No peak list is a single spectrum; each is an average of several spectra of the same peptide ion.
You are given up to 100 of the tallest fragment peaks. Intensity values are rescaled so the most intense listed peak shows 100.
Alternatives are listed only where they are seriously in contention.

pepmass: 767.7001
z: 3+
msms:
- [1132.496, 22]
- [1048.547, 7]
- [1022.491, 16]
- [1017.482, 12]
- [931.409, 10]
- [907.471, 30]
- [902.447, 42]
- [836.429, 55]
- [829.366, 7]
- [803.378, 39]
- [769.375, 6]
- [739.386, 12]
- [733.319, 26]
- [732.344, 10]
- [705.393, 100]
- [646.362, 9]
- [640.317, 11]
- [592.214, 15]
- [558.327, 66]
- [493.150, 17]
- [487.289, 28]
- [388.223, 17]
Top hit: YPALADTAVDDFDAMFAVNVR
Assignment confidence: confident
Modifications: none
Matched intensity: 79%
Backbone bonds with an ion: 11 of 20
Residues whose order the peaks leave open: Y1-T7, N19-R21
Marked peaks: 388.223 y3+, 487.289 y4+, 558.327 y5+, 705.393 y6+, 836.429 y7+, 907.471 y8+, 1022.491 y9+, 732.344 b7+, 803.378 b8+, 902.447 b9+, 1132.496 b11+, 493.150 int(DDFD)

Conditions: The sample originates from Zea mays. The peptide ions were fragmented by CID.